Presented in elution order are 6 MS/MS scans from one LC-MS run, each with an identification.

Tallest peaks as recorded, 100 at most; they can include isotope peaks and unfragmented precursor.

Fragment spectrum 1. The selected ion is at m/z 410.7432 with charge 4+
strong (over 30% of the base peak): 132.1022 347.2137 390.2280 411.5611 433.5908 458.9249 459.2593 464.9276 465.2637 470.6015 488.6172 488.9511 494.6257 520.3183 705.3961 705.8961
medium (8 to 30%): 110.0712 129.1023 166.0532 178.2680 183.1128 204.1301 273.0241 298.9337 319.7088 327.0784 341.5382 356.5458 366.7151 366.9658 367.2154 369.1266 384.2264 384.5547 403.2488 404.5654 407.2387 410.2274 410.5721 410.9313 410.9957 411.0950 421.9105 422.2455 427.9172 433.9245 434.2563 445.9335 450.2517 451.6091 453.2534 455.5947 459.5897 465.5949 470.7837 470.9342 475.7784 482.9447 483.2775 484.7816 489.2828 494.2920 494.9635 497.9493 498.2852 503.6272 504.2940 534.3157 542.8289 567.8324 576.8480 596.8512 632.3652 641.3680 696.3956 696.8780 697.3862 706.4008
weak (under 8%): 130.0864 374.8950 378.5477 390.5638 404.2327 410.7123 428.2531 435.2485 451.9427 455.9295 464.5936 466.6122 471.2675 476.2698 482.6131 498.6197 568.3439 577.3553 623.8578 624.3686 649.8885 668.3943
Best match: APRKGKEKKEEQVI
Estimated confidence: 0.99
Precursor mass error: +1.2 ppm
Explained peaks: y1 (132.1022); b6²⁺ (319.7088); b7²⁺ (384.2264); b10²⁺ (576.8480); b11²⁺ (641.3680); b11³⁺ (427.9172); b12²⁺ (705.3961); b12³⁺ (470.6015); b13³⁺ (503.6272); b10-H2O²⁺ (567.8324); b10-NH3²⁺ (568.3439); b11-H2O²⁺ (632.3652); b12-H2O²⁺ (696.3956); b12-NH3²⁺ (696.8780); b11³⁺ 13C (428.2531); b12³⁺ 13C (470.9342); b12³⁺ 13C2 (471.2675); b10²⁺ 13C (577.3553); b12-NH3²⁺ 13C (697.3862); b12²⁺ 13C (705.8961); b12²⁺ 13C2 (706.4008)

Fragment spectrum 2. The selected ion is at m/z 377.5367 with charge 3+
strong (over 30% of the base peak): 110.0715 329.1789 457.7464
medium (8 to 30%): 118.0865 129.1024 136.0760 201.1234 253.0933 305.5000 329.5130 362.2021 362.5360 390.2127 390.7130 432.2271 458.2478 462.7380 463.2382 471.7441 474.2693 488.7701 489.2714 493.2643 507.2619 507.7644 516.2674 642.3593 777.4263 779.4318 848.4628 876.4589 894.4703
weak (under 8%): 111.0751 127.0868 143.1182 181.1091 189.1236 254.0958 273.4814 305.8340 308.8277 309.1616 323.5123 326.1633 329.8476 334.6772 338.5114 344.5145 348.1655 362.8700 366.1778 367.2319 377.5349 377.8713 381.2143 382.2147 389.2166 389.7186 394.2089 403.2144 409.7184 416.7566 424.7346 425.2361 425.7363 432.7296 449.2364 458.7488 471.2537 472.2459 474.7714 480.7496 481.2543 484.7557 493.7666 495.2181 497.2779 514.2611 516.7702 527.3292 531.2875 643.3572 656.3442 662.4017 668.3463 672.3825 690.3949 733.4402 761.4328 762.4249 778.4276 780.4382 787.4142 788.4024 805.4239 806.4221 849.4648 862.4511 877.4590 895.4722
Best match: HDLERKYAV
Estimated confidence: 0.99
Precursor mass error: +0.2 ppm
Explained peaks: y1 (118.0865); y2 (189.1236); y8²⁺ (497.2779); b2 (253.0933); b3 (366.1778); b4 (495.2181); b5²⁺ (326.1633); b6²⁺ (390.2127); b7²⁺ (471.7441); b8²⁺ (507.2619); b3-H2O (348.1655); b7-H2O²⁺ (462.7380); p³⁺ (377.5349); DLER internal (514.2611); LERK internal (527.3292); Imm-H (110.0715); Imm-Y (136.0760); Imm-H 13C (111.0751); b2 13C (254.0958); p³⁺ 13C (377.8713); b6²⁺ 13C (390.7130); b7-H2O²⁺ 13C (463.2382); b7²⁺ 13C (472.2459); b8²⁺ 13C (507.7644)

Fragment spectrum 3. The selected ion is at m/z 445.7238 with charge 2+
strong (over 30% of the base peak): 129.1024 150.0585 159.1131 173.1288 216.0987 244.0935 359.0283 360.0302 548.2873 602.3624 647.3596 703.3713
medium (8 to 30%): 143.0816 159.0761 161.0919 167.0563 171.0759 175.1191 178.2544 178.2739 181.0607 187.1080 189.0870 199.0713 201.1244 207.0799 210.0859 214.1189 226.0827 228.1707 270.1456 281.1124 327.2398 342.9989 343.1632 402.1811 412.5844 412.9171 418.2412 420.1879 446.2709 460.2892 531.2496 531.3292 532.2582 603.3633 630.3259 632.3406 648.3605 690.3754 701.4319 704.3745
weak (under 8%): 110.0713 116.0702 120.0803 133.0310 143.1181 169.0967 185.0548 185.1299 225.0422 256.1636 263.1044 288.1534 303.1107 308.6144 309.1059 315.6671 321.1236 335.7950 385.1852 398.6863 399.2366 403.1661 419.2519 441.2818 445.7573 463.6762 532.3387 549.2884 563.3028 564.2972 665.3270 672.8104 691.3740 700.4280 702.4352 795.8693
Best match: NEVKVNGM
Estimated confidence: 0.99
Precursor mass error: +0.3 ppm
Explained peaks: y1 (150.0585); y2 (207.0799); y3 (321.1236); y4 (420.1879); y5 (548.2873); y6 (647.3596); b2 (244.0935); b3 (343.1632); y3-H2O (303.1107); y4-H2O (402.1811); y4-NH3 (403.1661); y6-NH3 (630.3259); y6-NH3²⁺ (315.6671); b2-H2O (226.0827); a2 (216.0987); VKV internal (327.2398); KVNG internal (399.2366); VKVN internal (441.2818); y5 13C (549.2884); y6 13C (648.3605)

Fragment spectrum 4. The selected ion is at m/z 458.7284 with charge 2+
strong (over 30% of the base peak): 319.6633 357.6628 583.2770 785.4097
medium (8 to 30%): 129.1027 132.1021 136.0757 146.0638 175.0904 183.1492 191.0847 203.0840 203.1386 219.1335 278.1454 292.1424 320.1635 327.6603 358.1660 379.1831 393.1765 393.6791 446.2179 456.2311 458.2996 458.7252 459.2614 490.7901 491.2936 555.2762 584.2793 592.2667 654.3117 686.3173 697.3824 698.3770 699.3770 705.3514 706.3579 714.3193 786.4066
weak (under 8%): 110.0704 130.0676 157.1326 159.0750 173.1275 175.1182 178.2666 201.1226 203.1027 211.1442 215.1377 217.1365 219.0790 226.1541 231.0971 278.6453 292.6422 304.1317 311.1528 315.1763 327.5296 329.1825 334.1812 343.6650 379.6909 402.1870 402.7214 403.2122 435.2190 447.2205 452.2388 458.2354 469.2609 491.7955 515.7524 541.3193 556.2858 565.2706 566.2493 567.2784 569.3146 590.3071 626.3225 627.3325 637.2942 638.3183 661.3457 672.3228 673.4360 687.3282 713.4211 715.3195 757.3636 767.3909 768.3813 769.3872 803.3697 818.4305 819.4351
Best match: MSARHMAL
Estimated confidence: 0.99
Precursor mass error: +0.4 ppm
Explained peaks: y1 (132.1021); y2 (203.1386); y3 (334.1812); y5 (627.3325); y6 (698.3770); y7 (785.4097); b2 (219.0790); b4 (446.2179); b5 (583.2770); b5²⁺ (292.1424); b6 (714.3193); b6²⁺ (357.6628); b7²⁺ (393.1765); y7-H2O (767.3909); y7-NH3 (768.3813); b5-H2O (565.2706); b5-NH3 (566.2493); a2 (191.0847); p²⁺ (458.7252); SA internal (159.0750); MA-CO internal (175.0904); MA internal (203.0840); SAR internal (315.1763); SARH internal (452.2388); Imm-H (110.0704); b5²⁺ 13C (292.6422); b6²⁺ 13C (358.1660); b7²⁺ 13C (393.6791); b4 13C (447.2205); b5 13C (584.2793); y6 13C (699.3770); b6 13C (715.3195); y7-NH3 13C (769.3872); y7 13C (786.4066)

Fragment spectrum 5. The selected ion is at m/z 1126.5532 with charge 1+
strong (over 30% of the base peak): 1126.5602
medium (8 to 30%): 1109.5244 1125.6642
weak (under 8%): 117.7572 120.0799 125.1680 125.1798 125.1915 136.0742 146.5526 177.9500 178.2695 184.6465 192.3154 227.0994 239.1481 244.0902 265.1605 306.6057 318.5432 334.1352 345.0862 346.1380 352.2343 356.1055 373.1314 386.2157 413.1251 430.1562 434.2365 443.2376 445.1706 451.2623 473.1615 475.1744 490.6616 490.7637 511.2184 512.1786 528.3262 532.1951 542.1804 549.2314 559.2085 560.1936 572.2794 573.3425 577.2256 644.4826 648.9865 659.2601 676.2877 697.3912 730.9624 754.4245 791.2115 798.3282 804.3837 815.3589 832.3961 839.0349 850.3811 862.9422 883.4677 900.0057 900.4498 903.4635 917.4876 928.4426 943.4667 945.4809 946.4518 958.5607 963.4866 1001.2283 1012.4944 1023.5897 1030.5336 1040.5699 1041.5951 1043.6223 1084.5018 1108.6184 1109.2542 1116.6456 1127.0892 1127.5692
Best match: NEEGFVRLY
Estimated confidence: 0.99
Precursor mass error: +0.4 ppm
Explained peaks: y3 (451.2623); y5 (697.3912); y6 (754.4245); y7 (883.4677); y8 (1012.4944); b2 (244.0902); b3 (373.1314); b4 (430.1562); b5 (577.2256); b6 (676.2877); b7 (832.3961); b8 (945.4809); b4-NH3 (413.1251); b5-H2O (559.2085); b5-NH3 (560.1936); b6-NH3 (659.2601); b7-NH3 (815.3589); b8-NH3 (928.4426); a5 (549.2314); p-NH3 (1109.5244); EGF internal (334.1352); Imm-F (120.0799); Imm-Y (136.0742)

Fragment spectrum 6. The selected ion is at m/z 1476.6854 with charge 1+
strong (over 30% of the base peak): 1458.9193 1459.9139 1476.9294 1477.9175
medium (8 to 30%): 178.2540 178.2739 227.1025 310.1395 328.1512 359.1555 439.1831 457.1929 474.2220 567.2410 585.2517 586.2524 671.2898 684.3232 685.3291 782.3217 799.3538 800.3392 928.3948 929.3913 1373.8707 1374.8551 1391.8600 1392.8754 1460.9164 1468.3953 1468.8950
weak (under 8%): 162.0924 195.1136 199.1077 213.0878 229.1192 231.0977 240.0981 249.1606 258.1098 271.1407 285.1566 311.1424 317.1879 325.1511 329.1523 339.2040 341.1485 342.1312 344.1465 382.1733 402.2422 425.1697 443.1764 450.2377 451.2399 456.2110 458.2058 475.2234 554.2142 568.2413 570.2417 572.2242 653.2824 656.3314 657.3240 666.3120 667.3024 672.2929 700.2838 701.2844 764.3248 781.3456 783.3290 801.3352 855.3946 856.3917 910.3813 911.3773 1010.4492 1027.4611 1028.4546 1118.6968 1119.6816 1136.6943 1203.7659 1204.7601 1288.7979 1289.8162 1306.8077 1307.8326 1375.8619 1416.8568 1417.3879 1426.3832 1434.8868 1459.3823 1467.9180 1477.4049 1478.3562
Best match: DLDPETEQVNGLF
Estimated confidence: 0.90
Precursor mass error: +0.1 ppm
Explained peaks: y4 (450.2377); b2 (229.1192); b3 (344.1465); b5 (570.2417); b6 (671.2898); b7 (800.3392); b8 (928.3948); b9 (1027.4611); b6-H2O (653.2824); b7-H2O (782.3217); b8-H2O (910.3813); b8-NH3 (911.3773); b6 13C (672.2929); b7-H2O 13C (783.3290); b7 13C (801.3352); b8 13C (929.3913)

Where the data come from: Organism of origin: Homo sapiens. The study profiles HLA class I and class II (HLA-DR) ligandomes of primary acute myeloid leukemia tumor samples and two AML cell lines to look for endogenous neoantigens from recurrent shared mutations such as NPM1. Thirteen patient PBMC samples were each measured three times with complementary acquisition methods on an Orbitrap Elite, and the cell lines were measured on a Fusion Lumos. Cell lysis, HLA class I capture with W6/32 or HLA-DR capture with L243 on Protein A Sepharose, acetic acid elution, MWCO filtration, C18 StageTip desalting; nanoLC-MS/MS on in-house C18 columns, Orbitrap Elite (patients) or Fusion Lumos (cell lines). Conditions of this sample: clinical group: acute myeloid leukemia; extract: HLA-bound peptides (immunoprecipitation). Digestion protocol: none (no protease). Dissociation method: HCD.